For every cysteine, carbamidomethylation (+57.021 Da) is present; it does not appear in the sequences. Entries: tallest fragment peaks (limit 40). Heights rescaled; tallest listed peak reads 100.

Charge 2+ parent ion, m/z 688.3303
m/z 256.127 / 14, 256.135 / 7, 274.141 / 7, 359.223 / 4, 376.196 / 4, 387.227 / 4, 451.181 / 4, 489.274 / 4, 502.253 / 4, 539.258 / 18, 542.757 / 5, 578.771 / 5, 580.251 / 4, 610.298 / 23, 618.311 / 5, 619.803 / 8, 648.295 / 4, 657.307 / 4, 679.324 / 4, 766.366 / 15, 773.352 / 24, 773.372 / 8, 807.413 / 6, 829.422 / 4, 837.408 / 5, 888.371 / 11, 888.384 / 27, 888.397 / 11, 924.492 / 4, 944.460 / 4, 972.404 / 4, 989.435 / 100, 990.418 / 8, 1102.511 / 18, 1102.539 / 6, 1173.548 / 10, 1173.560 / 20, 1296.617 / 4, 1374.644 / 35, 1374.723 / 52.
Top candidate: TTAITDYAYNSR 99%
Modifications: none
Chemical formula: C59H90N16O22
Matched intensity: 57%
Backbone bonds with an ion: 8 of 11
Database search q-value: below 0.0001
Source protein: RHS repeat protein (D1632_08815, A0A3M7LCD3)
Protein's organism: Chryseobacterium nematophagum
Measured neutral mass: 1374.646 Da
Assignments: 376.196 y(3) +NSR; 539.258 y(4) +Y; 610.298 y(5) +A; 773.352 y(6) +Y; 888.384 y(7) +D; 989.435 y(8) +T; 1102.511 y(9) +I; 1173.548 y(10) +A; 274.141 b(3) +TTA; 387.227 b(4) +I; 766.366 b(7) +TDY; 837.408 b(8) +A; 972.404 y(8)-NH3; 542.757 y(9)-H2O++; 578.771 y(10)-NH3++; 256.127 b(3)-H2O; 679.324 precursor-H2O++; 451.181 internal TDYA

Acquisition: Sampled organism(s): Chryseobacterium nematophagum. The sample: material: culture supernatant (secreted proteins); genotype: wild type; time: overnight culture; extract: TCA precipitation. Protease: trypsin. The instrument in this experiment was timsTOF HT.